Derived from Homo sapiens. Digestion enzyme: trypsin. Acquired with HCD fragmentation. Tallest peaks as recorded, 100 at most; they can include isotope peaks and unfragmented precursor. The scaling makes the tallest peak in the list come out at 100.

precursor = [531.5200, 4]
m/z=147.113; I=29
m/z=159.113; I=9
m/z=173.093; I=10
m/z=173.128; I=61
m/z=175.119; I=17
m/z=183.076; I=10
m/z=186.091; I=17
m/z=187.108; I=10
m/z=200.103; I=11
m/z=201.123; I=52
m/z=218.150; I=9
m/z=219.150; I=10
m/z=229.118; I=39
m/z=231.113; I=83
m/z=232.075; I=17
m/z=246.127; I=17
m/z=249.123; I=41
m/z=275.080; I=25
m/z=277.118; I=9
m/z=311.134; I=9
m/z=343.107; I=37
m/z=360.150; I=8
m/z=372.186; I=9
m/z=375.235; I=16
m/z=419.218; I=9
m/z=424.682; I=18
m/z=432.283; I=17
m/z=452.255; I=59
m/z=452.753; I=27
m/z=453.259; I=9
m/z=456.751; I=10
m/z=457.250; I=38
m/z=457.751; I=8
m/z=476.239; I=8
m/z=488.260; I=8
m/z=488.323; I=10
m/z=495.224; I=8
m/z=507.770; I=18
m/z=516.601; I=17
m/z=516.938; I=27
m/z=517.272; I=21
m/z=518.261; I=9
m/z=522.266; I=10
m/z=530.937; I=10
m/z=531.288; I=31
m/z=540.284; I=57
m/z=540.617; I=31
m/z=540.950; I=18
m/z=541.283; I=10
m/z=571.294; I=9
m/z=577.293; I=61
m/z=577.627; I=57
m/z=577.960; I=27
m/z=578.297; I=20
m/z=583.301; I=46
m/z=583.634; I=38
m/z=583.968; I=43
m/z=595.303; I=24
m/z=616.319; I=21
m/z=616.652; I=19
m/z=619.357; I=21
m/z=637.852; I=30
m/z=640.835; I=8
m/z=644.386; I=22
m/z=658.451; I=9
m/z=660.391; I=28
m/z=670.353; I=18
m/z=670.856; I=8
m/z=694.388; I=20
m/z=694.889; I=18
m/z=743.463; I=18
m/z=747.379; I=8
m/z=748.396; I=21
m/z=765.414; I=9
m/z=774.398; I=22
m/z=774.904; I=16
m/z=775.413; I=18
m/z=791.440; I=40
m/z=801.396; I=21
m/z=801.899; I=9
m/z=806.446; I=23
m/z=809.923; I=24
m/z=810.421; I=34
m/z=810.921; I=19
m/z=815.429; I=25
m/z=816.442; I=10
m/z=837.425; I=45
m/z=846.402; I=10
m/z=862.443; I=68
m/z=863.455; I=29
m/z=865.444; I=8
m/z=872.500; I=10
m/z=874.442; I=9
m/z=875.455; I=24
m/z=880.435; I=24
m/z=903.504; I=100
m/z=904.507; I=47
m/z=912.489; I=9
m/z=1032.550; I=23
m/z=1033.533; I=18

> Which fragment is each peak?
903.504 y8 | 452.255 y8^2 | 540.284 y14^3 | 201.123 y2-NH3 | 904.507 y8 13C | 583.301 y15^3 | 583.968 y15^3 13C2 | 249.123 a2 | 583.634 y15^3 13C | 810.421 y14^2 13C | 540.617 y14^3 13C | 637.852 y11^2 | 147.113 y1 | 516.938 y13^3 13C | 452.753 y8^2 13C | 809.923 y14^2 | 1032.550 y9 | 806.446 y7 | 774.398 y13^2 | 517.272 y13^3 13C2 | 616.319 y16^3 | 694.388 y12^2 | 810.921 y14^2 13C2 | 616.652 y16^3 13C | 507.770 y9-H2O^2 | 694.889 y12^2 13C | 540.950 y14^3 13C2 | 516.601 y13^3 | 774.904 y13^2 13C | 541.283 y14^3 13C3 | 218.150 y2 | 874.442 y15^2 | 453.259 y8^2 13C2 | 277.118 b2 | 372.186 internal-NKE | 865.444 y15-H2O^2 | 488.260 internal-PSFR

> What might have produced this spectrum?
EFVEAC[Carbamidomethyl]LNKEPSFRPTAK
Est. probability: 0.99

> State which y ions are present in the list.
y1, y2, y7, y8, y9, y11, y12, y13, y14, y15 and y16.